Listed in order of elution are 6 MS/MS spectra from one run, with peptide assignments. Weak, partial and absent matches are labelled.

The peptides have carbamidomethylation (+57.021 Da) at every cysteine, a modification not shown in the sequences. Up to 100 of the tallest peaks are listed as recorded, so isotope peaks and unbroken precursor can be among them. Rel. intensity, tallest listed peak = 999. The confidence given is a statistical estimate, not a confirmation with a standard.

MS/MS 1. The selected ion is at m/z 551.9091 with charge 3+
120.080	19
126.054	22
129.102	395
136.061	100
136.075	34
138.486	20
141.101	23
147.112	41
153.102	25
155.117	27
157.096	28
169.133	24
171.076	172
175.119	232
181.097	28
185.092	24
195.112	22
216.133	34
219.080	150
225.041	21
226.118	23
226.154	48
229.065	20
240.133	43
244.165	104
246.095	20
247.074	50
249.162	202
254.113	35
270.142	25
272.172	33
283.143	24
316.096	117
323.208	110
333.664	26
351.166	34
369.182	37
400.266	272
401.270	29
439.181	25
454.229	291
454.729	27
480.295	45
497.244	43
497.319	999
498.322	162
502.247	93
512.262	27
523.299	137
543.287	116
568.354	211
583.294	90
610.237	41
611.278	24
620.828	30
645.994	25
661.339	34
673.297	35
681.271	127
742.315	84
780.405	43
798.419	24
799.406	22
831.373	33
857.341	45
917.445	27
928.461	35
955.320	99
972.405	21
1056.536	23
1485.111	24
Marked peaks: 175.119 -> y1 +R, 400.266 -> y3 +PK, 497.319 -> y4 +P, 249.162 -> y4 2+, 568.354 -> y5 +A, 928.461 -> y8 +DNM, 620.828 -> y11 2+ +PSK, 247.074 -> b2 +DM, 955.320 -> b8, 480.295 -> y4-NH3, 229.065 -> b2-H2O, 316.096 -> b3-H3PO4, 857.341 -> b8-H3PO4, 219.080 -> a2, 157.096 -> internal-PS-CO, 185.092 -> internal-PS, 195.112 -> internal-PP, 216.133 -> internal-SK, 226.154 -> internal-PK, 323.208 -> internal-PPK, 673.297 -> internal-PSKDNM, 401.270 -> y3 13C, 498.322 -> y4 13C
Peptide: DMS(ph)PSKDNMAPPKR
Confidence in the match: 0.99
Chemical formula: C64H109N20O25PS2
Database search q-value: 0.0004
Organism: Mus musculus

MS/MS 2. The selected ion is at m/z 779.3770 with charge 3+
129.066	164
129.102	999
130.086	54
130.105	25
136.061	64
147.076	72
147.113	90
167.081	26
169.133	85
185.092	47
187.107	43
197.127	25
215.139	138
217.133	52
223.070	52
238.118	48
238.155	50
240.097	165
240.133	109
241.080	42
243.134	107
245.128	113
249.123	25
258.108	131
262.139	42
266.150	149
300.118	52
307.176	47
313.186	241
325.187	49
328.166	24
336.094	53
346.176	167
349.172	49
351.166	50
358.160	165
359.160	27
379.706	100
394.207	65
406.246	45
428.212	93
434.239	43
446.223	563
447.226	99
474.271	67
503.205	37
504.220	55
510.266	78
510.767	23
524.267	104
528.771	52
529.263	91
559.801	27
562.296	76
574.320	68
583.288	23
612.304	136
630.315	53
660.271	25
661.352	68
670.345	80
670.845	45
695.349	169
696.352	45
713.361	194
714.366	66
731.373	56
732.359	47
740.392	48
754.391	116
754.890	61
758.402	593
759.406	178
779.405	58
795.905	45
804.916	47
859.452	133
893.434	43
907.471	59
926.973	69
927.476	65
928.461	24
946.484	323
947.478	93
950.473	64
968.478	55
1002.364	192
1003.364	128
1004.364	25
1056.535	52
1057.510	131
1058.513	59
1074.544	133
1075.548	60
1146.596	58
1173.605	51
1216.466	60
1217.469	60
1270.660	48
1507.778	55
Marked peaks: 147.113 -> y1 +K, 262.139 -> y2 +D, 349.172 -> y3 +S, 446.223 -> y4 +P, 574.320 -> y5 +K, 661.352 -> y6 +S, 758.402 -> y7 +P, 379.706 -> y7 2+, 859.452 -> y8 +T, 946.484 -> y9 +S, 1074.544 -> y10 +Q, 1173.605 -> y11 +V, 1270.660 -> y12 +P, 258.108 -> b2 +EQ, 731.373 -> b6, 129.102 -> y1-H2O, 130.086 -> y1-NH3, 428.212 -> y4-H2O, 740.392 -> y7-H2O, 928.461 -> y9-H2O, 1056.535 -> y10-H2O, 1057.510 -> y10-NH3, 528.771 -> y10-H2O 2+, 529.263 -> y10-NH3 2+, 670.345 -> y13-H3PO4 2+, 1507.778 -> y15-H3PO4, 754.391 -> y15-H3PO4 2+, 804.916 -> y16-H3PO4 2+, 926.973 -> y18-H3PO4 2+, 240.097 -> b2-H2O, 241.080 -> b2-NH3, 185.092 -> b3-NH3 2+, 713.361 -> b6-H2O, 968.478 -> b9-H3PO4, 169.133 -> internal-PV-CO, 197.127 -> internal-PV, 217.133 -> internal-PF-CO, 245.128 -> internal-PF, 249.123 -> internal-FT, 300.118 -> internal-PSD, 313.186 -> internal-PSK, 325.187 -> internal-PVQ, 328.166 -> internal-PFT-H2O, 336.094 -> internal-PAS(ph), 346.176 -> internal-PFT, 474.271 -> internal-KPFT, 660.271 -> internal-PAS(ph)PVQ, 130.105 -> y1-H2O 13C, 447.226 -> y4 13C, 670.845 -> y13-H3PO4 2+ 13C, 714.366 -> b6-H2O 13C, 754.890 -> y15-H3PO4 2+ 13C, 759.406 -> y7 13C, 927.476 -> y18-H3PO4 2+ 13C, 1058.513 -> y10-NH3 13C, 1075.548 -> y10 13C
Peptide: EQKPFTPAS(ph)PVQSTPSKPSDK
Confidence in the match: 0.99
Chemical formula: C99H159N26O37P
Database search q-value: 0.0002
Organism: Mus musculus

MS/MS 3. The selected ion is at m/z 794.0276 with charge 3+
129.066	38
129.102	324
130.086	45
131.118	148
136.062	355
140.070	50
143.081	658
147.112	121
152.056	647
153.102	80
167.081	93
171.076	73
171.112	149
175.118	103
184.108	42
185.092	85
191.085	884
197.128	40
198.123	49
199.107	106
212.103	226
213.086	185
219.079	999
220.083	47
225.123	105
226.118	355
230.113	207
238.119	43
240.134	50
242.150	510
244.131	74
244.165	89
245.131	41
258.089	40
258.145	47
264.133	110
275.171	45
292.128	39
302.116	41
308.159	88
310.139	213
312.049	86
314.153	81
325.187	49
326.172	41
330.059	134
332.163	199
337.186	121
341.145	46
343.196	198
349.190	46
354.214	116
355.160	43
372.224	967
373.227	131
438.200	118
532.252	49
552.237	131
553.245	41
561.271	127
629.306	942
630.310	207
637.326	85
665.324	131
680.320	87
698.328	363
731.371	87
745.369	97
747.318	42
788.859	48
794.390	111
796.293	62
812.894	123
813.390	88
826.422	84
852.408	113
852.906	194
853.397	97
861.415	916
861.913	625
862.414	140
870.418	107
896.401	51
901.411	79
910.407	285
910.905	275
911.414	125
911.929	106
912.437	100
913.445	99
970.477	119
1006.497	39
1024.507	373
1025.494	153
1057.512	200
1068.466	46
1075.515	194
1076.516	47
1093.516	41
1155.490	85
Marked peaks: 147.112 -> y1 +K, 275.171 -> y2 +Q, 372.224 -> y3 +P, 532.252 -> y4 +C, 629.306 -> y5 +P, 796.293 -> y6 +S(ph), 1068.466 -> y9 +GSK, 1155.490 -> y10 +S, 910.407 -> y16 2+, 219.079 -> b2 +SM, 332.163 -> b3 +L, 561.271 -> b5 +QT, 870.418 -> b8 +PPD, 129.102 -> y1-H2O, 130.086 -> y1-NH3, 258.145 -> y2-NH3, 354.214 -> y3-H2O, 698.328 -> y6-H3PO4, 826.422 -> y7-H3PO4, 970.477 -> y9-H3PO4, 1057.512 -> y10-H3PO4, 747.318 -> y13-NH3 2+, 812.894 -> y15-H3PO4 2+, 861.415 -> y16-H3PO4 2+, 901.411 -> y16-H2O 2+, 911.929 -> y17-H3PO4 2+, 314.153 -> b3-H2O, 852.408 -> b8-H2O, 191.085 -> a2, 171.112 -> internal-TP-CO, 185.092 -> internal-PD-CO, 198.123 -> internal-PQ-CO, 199.107 -> internal-TP, 212.103 -> internal-QT-H2O, 213.086 -> internal-PD, 226.118 -> internal-PQ, 230.113 -> internal-QT, 242.150 -> internal-LQ, 245.131 -> internal-ML, 258.089 -> internal-PC, 310.139 -> internal-PPD, 325.187 -> internal-LQT-H2O, 341.145 -> internal-PDQ, 343.196 -> internal-LQT, 438.200 -> internal-PPDQ, 552.237 -> internal-PPDQN, 665.324 -> internal-PPDQNL, 220.083 -> b2 13C, 373.227 -> y3 13C, 553.245 -> internal-PPDQN 13C, 630.310 -> y5 13C, 813.390 -> y15-H3PO4 2+ 13C, 861.913 -> y16-H3PO4 2+ 13C, 862.414 -> y16-H3PO4 2+ 13C2, 910.905 -> y16 2+ 13C, 911.414 -> y16 2+ 13C2, 912.437 -> y17-H3PO4 2+ 13C
Peptide: SMLQTPPDQNLSGSKS(ph)PCPQK
Confidence in the match: 0.99
Chemical formula: C95H159N28O37PS2
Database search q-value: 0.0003
Organism: Mus musculus

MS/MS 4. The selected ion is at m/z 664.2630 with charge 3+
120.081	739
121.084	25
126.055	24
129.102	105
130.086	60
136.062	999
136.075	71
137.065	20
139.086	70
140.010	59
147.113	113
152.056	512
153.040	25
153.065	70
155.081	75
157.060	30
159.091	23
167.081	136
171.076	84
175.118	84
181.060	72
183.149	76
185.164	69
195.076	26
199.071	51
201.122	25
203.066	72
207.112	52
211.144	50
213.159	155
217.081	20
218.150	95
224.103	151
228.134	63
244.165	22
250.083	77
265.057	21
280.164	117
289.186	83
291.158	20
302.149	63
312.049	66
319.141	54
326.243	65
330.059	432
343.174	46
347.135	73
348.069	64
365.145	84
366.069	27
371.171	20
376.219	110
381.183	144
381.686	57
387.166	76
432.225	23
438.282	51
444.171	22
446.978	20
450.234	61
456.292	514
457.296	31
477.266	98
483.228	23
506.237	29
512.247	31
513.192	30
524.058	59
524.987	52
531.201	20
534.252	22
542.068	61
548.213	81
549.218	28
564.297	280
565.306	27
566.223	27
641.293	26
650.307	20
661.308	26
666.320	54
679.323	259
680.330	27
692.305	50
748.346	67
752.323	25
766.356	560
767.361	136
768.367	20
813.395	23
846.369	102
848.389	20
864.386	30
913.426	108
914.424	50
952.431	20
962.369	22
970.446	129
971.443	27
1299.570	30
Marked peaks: 147.113 -> y1 +K, 218.150 -> y2 +A, 289.186 -> y3 +A, 376.219 -> y4 +S, 477.266 -> y5 +T, 564.297 -> y6 +S, 679.323 -> y7 +D, 766.356 -> y8 +S, 913.426 -> y9 +F, 970.446 -> y10 +G, 534.252 -> y11 2+ +P, 217.081 -> b2 +ES, 129.102 -> y1-H2O, 130.086 -> y1-NH3, 201.122 -> y2-NH3, 661.308 -> y7-H2O, 748.346 -> y8-H2O, 952.431 -> y10-H2O, 199.071 -> b2-H2O, 366.069 -> b3-H2O, 302.149 -> internal-PGF, 120.081 -> immonium F, 136.075 -> immonium Y, 121.084 -> immonium F 13C, 680.330 -> y7 13C, 767.361 -> y8 13C, 768.367 -> y8 13C2, 914.424 -> y9 13C, 971.443 -> y10 13C
Peptide: ESS(ph)PLYS(ph)PGFSDSTSAAK
Confidence in the match: 0.90
Chemical formula: C79H121N19O37P2
Organism: Mus musculus

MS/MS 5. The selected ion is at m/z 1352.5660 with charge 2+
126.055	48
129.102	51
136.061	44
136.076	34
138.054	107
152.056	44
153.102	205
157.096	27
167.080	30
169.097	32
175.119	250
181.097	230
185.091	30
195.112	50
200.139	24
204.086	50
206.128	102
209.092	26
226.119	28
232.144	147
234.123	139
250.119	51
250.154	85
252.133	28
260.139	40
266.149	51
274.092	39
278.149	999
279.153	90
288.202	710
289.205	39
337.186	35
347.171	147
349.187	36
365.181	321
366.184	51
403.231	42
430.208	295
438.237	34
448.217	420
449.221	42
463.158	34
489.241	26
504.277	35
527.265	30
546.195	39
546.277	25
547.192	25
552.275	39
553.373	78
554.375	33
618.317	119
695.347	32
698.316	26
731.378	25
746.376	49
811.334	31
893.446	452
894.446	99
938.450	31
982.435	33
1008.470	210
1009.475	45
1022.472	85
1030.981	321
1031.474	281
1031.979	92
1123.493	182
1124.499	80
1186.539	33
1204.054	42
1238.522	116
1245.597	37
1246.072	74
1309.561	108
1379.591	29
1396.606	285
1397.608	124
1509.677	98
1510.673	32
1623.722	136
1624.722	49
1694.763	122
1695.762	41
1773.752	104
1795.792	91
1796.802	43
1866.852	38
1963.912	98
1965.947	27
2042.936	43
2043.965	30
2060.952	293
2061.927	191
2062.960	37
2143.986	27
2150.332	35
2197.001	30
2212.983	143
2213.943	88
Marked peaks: 175.119 -> y1 +R, 288.202 -> y2 +L, 403.231 -> y3 +D, 504.277 -> y4 +T, 618.317 -> y5 +N, 746.376 -> y6 +Q, 893.446 -> y7 +F, 1008.470 -> y8 +D, 1123.493 -> y9 +D, 1238.522 -> y10 +D, 1309.561 -> y11 +A, 1396.606 -> y12 +S, 1509.677 -> y13 +L, 1623.722 -> y14 +N, 1694.763 -> y15 +A, 1795.792 -> y16 +T, 1866.852 -> y17 +A, 1963.912 -> y18 +P, 982.435 -> y18 2+, 2060.952 -> y19 +P, 1030.981 -> y19 2+, 463.158 -> b4, 1379.591 -> y12-NH3, 2042.936 -> y19-H2O, 1022.472 -> y19-NH3 2+, 2143.986 -> y20-H3PO4, 181.097 -> b2-H3PO4, 278.149 -> b3-H3PO4, 365.181 -> b4-H3PO4, 546.195 -> b5-H3PO4, 811.334 -> b8-H3PO4, 157.096 -> internal-PS-CO, 167.080 -> internal-PS-H2O, 169.097 -> internal-PA, 185.091 -> internal-PS, 195.112 -> internal-PP, 266.149 -> internal-PPA, 438.237 -> internal-PPATA, 552.275 -> internal-PPATAN, 279.153 -> b3-H3PO4 13C, 289.205 -> y2 13C, 366.184 -> b4-H3PO4 13C, 894.446 -> y7 13C, 1009.475 -> y8 13C, 1031.474 -> y19 2+ 13C, 1031.979 -> y19 2+ 13C2, 1124.499 -> y9 13C, 1397.608 -> y12 13C, 1510.673 -> y13 13C, 1624.722 -> y14 13C, 1695.762 -> y15 13C, 1796.802 -> y16 13C
Peptide: T(ph)PPST(ph)PPATANLSADDDFQNTDLR
Confidence in the match: 0.95
Chemical formula: C107H168N30O48P2
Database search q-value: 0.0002
Organism: Mus musculus

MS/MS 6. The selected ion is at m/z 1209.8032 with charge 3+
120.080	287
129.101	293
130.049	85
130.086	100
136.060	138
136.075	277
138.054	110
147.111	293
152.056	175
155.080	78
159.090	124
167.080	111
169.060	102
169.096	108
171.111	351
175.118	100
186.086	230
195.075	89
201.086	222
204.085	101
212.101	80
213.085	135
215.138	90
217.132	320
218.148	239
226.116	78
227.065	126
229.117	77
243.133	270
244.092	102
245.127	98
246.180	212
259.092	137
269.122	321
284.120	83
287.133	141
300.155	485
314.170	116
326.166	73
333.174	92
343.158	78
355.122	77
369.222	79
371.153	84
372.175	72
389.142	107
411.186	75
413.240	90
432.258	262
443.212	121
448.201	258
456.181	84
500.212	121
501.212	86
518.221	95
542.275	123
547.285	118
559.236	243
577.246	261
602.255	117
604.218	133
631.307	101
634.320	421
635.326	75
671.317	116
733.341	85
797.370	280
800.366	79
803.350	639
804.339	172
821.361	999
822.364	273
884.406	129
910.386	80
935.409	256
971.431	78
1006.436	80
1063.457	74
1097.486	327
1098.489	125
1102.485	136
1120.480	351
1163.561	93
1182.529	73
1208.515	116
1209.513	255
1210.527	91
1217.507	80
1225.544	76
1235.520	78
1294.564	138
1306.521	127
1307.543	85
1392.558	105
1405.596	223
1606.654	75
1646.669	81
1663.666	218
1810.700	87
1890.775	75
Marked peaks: 147.111 -> y1 +K, 218.148 -> y2 +A, 333.174 -> y3 +D, 448.201 -> y4 +D, 577.246 -> y5 +E, 821.361 -> y7 +PF, 411.186 -> y7 2+, 935.409 -> y8 +N, 1006.436 -> y9 +A, 1063.457 -> y10 +G, 1120.480 -> y11 +G, 803.350 -> y16 2+, 186.086 -> b2 +GQ, 287.133 -> b3 +T, 129.101 -> y1-H2O, 130.086 -> y1-NH3, 559.236 -> y5-H2O, 804.339 -> y7-NH3, 1102.485 -> y11-H2O, 1217.507 -> y12-NH3, 169.060 -> b2-NH3, 269.122 -> b3-H2O, 389.142 -> internal-WSD, 602.255 -> internal-PFGGNE, 604.218 -> internal-PFEDD, 120.080 -> immonium F, 136.075 -> immonium Y, 159.090 -> immonium W, 822.364 -> y7 13C
Peptide: GQTYAT(ph)EWSDDESGNPFGGNEANGGANPFEDDAK
Confidence in the match: 0.45
Lower-ranked matches: GQTYATEWS(ph)DDESGNPFGGNEANGGANPFEDDAK (0.30); GQTYATEWSDDES(ph)GNPFGGNEANGGANPFEDDAK (0.10)
These differ only in where the modification sits.
Organism: Mus musculus

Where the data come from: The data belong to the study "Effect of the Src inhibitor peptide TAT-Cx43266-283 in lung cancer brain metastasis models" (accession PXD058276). The specimen is from Mus musculus. Recorded for this sample: extract: phosphopeptides (titanium dioxide enrichment). Proteolytic enzyme: trypsin. Spectra from Q Exactive.